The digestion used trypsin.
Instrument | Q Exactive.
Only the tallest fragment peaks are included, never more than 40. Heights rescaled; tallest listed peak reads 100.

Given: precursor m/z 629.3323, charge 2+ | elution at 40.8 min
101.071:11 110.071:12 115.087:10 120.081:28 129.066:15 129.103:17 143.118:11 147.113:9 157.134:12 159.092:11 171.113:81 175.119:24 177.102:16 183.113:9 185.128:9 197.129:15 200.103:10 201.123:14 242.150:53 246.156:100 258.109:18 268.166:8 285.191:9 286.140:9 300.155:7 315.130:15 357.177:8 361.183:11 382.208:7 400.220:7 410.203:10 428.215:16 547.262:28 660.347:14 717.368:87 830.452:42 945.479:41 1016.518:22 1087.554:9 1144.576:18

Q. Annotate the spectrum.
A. {"175.119": "y1 +R", "246.156": "y2 +A", "361.183": "y3 +D", "547.262": "y4 +W", "660.347": "y5 +I", "717.368": "y6 +G", "830.452": "y7 +L", "945.479": "y8 +D", "1016.518": "y9 +A", "1087.554": "y10 +A", "1144.576": "y11 +G", "171.113": "b2 +LG", "242.150": "b3 +A", "428.215": "b5 +AD", "410.203": "b5-H2O", "143.118": "a2", "400.220": "a5", "101.071": "int. GA-CO", "129.066": "int. GA", "200.103": "int. GAA", "258.109": "int. AAD", "286.140": "int. DLG", "300.155": "int. ADL", "315.130": "int. GAAD", "357.177": "int. ADLG", "159.092": "Imm-W"}

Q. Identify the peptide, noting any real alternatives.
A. {"LGAADLGIWDAR": "99%"}

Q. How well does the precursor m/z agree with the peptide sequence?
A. m/z calculated: 629.3329. Resulting error: -1.0 ppm.